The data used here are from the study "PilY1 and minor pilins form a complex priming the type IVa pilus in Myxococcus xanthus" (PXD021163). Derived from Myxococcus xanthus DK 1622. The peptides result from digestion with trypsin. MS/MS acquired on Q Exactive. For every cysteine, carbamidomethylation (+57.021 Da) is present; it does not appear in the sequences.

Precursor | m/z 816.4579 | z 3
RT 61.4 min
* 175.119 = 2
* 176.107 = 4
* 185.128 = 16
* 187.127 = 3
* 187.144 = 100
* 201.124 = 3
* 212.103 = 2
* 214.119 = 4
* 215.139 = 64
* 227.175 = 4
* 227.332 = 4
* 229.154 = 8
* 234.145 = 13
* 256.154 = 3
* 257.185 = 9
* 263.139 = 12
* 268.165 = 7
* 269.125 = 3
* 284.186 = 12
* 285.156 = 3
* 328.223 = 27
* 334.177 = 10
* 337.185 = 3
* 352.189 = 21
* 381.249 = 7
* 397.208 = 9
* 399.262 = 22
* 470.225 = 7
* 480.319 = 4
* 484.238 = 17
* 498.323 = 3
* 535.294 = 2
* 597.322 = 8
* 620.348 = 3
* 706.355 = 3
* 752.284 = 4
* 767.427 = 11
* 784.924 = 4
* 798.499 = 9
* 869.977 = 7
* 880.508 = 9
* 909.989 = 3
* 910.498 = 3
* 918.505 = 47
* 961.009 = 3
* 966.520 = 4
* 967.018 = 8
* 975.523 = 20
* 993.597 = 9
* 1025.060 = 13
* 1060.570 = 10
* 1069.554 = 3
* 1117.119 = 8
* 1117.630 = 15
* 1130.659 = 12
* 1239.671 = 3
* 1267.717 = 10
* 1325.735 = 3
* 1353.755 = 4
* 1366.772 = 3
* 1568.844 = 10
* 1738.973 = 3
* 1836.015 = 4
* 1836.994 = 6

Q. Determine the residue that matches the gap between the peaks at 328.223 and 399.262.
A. With a residue mass of 71.037, alanine (A) matches the gap of 71.039.

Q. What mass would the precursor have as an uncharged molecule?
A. Applying (m/z − 1.00728) × 3 yields 2446.352 Da.

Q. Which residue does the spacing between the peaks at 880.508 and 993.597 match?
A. That is a gap of 113.089, so it matches leucine or isoleucine (L/I) (residue mass 113.084).

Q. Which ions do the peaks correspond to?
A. y_2 (234.145), y_3 (397.208), y_4 (484.238), y_5 (597.322), y_7 (767.427), y_8 (880.508), y_9 (993.597), y_10 (1130.659), y_11 (1267.717), y_12 (1366.772), y_14 (1568.844), y_14++ (784.924), y_16++ (869.977), y_17 (1836.015), y_17++ (918.505), y_18++ (975.523), y_19++ (1025.060), y_20++ (1060.570), y_21++ (1117.119), b_2 (215.139), b_3 (328.223), b_4 (399.262), b_5 (498.323), y_17-NH3++ (909.989), y_18-H2O++ (966.520), y_18-NH3++ (967.018), b_4-H2O (381.249), b_5-H2O (480.319), a_2 (187.144), int. LA (185.128), int. IS (201.124), int. NP (212.103), int. VN (214.119), int. IL (227.175), int. PGI (268.165), int. NPG (269.125), int. AVN (285.156), int. PGISD (470.225), y_17-NH3++ iso1 (910.498)

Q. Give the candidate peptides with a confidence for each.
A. {"TILAVNPGISDVHHLLGIISYSK": "very strong"}

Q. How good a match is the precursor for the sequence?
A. The calculated m/z equals 816.4601; accordingly, the error equals -2.7 ppm.

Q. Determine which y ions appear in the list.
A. y2, y3, y4, y5, y7, y8, y9, y10, y11, y12, y14, y16, y17, y18, y19, y20 and y21.

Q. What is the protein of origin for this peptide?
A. Tetratricopeptide repeat protein (MXAN_2465, Q1D9I8), residues 117 to 139.

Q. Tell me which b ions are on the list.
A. b2, b3, b4 and b5.